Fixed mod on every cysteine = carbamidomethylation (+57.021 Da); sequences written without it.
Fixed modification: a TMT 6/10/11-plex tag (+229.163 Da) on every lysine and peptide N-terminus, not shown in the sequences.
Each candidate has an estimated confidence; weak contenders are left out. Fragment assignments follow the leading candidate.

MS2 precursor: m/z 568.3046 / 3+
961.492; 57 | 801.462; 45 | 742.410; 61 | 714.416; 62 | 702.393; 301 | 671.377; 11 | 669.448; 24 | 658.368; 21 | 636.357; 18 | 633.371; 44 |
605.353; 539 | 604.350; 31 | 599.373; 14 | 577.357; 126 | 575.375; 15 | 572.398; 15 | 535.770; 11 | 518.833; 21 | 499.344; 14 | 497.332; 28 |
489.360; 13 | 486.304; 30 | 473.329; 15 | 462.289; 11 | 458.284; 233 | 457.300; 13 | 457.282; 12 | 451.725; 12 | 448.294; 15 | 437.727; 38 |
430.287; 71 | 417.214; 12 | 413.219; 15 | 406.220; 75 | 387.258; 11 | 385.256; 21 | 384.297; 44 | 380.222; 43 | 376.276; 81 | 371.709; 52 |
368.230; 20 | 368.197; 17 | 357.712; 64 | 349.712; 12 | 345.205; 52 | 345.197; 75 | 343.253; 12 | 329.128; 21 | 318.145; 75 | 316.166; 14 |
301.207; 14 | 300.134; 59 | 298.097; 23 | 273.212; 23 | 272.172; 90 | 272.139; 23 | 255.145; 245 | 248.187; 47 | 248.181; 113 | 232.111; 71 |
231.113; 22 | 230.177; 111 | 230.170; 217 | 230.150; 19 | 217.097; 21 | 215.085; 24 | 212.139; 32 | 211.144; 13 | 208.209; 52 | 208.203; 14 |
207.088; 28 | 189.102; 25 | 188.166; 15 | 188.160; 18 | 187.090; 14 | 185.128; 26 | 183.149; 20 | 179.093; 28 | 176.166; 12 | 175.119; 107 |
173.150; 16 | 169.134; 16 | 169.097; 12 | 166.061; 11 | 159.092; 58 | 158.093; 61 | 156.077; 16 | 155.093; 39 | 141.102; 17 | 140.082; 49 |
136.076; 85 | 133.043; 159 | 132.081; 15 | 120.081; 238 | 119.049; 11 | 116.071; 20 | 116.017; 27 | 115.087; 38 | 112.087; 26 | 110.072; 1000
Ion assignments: 110.072 is immonium H, 112.087 is immonium R-NH3, 120.081 is immonium F, 133.043 is immonium C(cam), 141.102 is internal VS[Dehydrated]-CO, 158.093 is y1-NH3, 169.097 is internal VS[Dehydrated], 175.119 is y1, 183.149 is internal LP-CO, 189.102 is internal S[Dehydrated]F-CO, 211.144 is internal LP, 217.097 is internal S[Dehydrated]F, 230.170 is intact tag, 255.145 is y2-NH3, 272.172 is y2, 298.097 is internal HC, 300.134 is internal S[Dehydrated]FT-H2O, 316.166 is internal VS[Dehydrated]F, 318.145 is internal S[Dehydrated]FT, 329.128 is internal CVS[Dehydrated], 345.197 is b1, 368.230 is y3-NH3, 371.709 is b4 2+, 385.256 is y3, 417.214 is internal VS[Dehydrated]FT, 430.287 is a2, 451.725 is b5 2+, 458.284 is b2, 486.304 is y4, 535.770 is b7 2+, 577.357 is a3, 605.353 is b3, 633.371 is y5, 702.393 is y6, 714.416 is a4, 742.410 is b4, 801.462 is y7, 961.492 is y8
Candidate: DLFHCVS[Dehydrated]FTLPR
Reliability: 90%
Error: +3.3 ppm | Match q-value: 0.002 | Residues whose order the peaks leave open: none

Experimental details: The origin of the sample is Homo sapiens. Experimental condition: run type: fraction series; material: cells; fraction: 8. Digestion enzyme: trypsin. Acquired on Q Exactive HF with HCD.